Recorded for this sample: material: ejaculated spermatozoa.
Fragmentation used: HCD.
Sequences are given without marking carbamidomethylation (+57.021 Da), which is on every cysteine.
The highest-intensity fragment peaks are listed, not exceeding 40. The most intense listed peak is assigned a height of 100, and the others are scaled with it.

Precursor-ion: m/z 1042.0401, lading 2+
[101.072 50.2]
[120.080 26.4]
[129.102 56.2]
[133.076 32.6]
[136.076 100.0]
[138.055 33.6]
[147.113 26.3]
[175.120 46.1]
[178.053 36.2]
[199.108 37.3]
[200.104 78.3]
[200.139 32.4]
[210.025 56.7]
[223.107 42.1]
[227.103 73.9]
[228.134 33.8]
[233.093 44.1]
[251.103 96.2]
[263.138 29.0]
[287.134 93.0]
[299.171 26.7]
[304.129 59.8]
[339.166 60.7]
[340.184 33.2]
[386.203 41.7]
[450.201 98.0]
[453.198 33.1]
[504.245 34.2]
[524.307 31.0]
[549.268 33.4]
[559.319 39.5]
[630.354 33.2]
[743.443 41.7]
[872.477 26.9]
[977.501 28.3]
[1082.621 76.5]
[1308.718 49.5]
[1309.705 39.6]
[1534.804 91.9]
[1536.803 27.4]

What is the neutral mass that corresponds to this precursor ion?
2082.066 Da, i.e. (m/z − 1.00728) × 2.

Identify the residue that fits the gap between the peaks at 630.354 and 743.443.
The gap equals 113.089 and corresponds to leucine or isoleucine (L/I), which has a residue mass of 113.084.

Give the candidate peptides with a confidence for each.
YSAQVPEPEPLELAVQNAK
Certainty: 99%
Could also be: none in contention

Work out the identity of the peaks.
y1 +K	147.113
y5	559.319
y6 +A	630.354
y7 +L	743.443
y8 +E	872.477
y10 +PL	1082.621
y12 +PE	1308.718
y14 +PE	1534.804
b2 +YS	251.103
b4 +AQ	450.201
b5 +V	549.268
y1-H2O	129.102
y2-H2O	200.139
b2-H2O	233.093
b3-H2O	304.129
a2	223.107
int(PE-CO)	199.108
int(AQ)	200.104
int(PE)	227.103
int(QV)	228.134
int(SAQ)	287.134
int(AQV)	299.171
int(EPL)	340.184
int(SAQV)	386.203
int(PEPE)	453.198
int(PLELA)	524.307
Q immonium	101.072
Y immonium	136.076